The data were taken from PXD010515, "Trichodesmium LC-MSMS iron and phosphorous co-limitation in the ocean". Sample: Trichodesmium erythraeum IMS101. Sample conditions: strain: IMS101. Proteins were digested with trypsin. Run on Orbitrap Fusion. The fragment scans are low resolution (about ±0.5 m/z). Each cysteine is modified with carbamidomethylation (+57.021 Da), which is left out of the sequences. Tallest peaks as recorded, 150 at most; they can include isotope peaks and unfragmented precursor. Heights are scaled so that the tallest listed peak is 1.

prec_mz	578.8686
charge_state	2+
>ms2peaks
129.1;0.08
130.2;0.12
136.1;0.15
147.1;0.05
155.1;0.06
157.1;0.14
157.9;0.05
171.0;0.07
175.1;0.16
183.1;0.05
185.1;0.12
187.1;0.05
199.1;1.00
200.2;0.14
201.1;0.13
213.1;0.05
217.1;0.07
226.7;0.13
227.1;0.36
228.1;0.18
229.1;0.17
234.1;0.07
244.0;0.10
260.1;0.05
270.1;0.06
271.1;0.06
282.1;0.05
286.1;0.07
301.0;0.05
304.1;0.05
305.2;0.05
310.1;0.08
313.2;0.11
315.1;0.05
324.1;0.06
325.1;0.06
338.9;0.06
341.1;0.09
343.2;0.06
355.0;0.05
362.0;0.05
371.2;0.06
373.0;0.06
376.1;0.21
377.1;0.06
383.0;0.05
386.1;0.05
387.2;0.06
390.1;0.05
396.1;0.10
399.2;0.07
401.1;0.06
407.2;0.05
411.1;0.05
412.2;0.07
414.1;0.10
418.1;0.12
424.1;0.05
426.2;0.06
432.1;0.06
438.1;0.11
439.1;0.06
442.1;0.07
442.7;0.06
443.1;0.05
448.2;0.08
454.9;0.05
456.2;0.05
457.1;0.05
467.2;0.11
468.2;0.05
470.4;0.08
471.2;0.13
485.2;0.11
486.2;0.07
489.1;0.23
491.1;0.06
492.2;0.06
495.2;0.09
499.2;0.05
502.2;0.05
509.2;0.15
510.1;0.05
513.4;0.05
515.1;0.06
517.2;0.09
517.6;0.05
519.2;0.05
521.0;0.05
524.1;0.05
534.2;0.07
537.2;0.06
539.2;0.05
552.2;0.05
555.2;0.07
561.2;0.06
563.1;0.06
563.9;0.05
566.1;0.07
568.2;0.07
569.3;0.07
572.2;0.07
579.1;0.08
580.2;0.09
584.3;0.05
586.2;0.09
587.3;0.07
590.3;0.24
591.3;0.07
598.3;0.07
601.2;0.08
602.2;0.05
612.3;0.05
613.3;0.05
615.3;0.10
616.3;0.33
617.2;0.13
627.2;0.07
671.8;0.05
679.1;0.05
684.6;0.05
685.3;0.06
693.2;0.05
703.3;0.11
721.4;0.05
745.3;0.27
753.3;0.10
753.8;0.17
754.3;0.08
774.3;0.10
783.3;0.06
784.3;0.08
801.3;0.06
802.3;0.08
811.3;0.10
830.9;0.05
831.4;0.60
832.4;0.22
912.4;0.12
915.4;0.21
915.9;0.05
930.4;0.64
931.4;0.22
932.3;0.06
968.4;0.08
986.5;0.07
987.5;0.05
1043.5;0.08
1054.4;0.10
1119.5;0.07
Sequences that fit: {"IIVGAITLAASK": "99%"}
Modified residues: none | Molecular formula: C53H97N13O15 | Monoisotopic mass: 1155.7227 Da | Backbone bonds with an ion: 11 of 11 | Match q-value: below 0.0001 | From protein: Phosphoribosylglycinamide formyltransferase (purN, Q10VW9) | Order taken from the database: none
What each peak is: y1+ +K 147.1 | y2+ +S 234.1 | y3+ +A 305.2 | y4+ +A 376.1 | y5+ +L 489.1 | y6+ +T 590.3 | y7+ +I 703.3 | y8+ +A 774.3 | y9+ +G 831.4 | y10+ +V 930.4 | y11+ +I 1043.5 | b2+ +II 227.1 | y2-NH3+ 217.1 | y5-H2O+ 471.2 | y6-H2O+ 572.2 | y7-H2O+ 685.3 | y10-H2O+ 912.4 | a2+ 199.1 | a5+ 426.2 | y4+ isotope 377.1 | y6+ isotope 591.3 | y9+ isotope 832.4 | y10+ isotope 931.4